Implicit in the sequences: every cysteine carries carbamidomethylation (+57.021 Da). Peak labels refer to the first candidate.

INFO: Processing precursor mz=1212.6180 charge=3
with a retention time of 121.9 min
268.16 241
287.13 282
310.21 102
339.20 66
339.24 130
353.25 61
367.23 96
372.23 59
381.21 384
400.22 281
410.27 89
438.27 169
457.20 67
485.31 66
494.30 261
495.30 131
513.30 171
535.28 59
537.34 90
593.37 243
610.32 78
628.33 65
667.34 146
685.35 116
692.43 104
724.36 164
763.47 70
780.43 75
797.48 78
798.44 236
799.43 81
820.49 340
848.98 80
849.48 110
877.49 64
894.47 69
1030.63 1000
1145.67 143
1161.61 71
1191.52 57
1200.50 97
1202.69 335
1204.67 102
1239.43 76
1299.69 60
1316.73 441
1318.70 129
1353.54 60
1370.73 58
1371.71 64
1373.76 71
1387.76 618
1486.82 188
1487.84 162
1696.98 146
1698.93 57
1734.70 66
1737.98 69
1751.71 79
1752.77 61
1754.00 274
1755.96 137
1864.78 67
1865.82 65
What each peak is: 381.21 -> y3+ +FSK | 494.30 -> y4+ +I | 593.37 -> y5+ +V | 692.43 -> y6+ +V | 763.47 -> y7+ +A | 820.49 -> y8+ +G | 1030.63 -> y10+ +PI | 1145.67 -> y11+ +D | 1202.69 -> y12+ +G | 1316.73 -> y13+ +N | 1387.76 -> y14+ +A | 1486.82 -> y15+ +V | 1696.98 -> y17+ +PI | 848.98 -> y17++ | 1754.00 -> y18+ +G | 877.49 -> y18++ | 287.13 -> b3+ +SAQ | 400.22 -> b4+ +L | 513.30 -> b5+ +L | 628.33 -> b6+ +D | 685.35 -> b7+ +G | 798.44 -> b8+ +I | 1299.69 -> y13-NH3+ | 1370.73 -> y14-NH3+ | 495.30 -> b5-H2O+ | 610.32 -> b6-H2O+ | 667.34 -> b7-H2O+ | 780.43 -> b8-H2O+ | 1751.71 -> b16-H2O+ | 1865.82 -> b17-NH3+ | 372.23 -> a4+ | 485.31 -> a5+ | 268.16 -> internal IGP | 310.21 -> internal PIV | 339.20 -> internal PIGA | 367.23 -> internal GPIV | 438.27 -> internal PIGAV | 537.34 -> internal PIGAVV | 849.48 -> y17++ isotope
Ranked matches:
  SAQLLDGIDEDM[Oxidation]NSYTIGPIVANGDPIGAVVIFSK [good]
Mods: oxidation on M12 | Chemical formula: C160H255N39O55S | Monoisotopic mass: 3634.8076 Da | Mass error: +6.7 ppm | Matched intensity: 78% | Bond coverage: 20 of 34 | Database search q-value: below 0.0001 | Source protein: Transcriptional regulator for sigma-G-dependent genes (BATR1942_18890, A0ABM5M3G8) | Residues: 119-153 | Precursor neutral mass: 3634.832 Da | Residues whose order the peaks leave open: S1-Q3, D9-I17, P19-I20, P26-I27, F33-K35

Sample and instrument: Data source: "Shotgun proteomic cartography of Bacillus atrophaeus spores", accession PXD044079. The specimen is from Bacillus atrophaeus ATCC 9372. Sample conditions: strain: ATCC 9372; material: spores; extract: SDS-PAGE single band, trypsin digest. Digestion: trypsin. The peptides were measured on Q Exactive HF.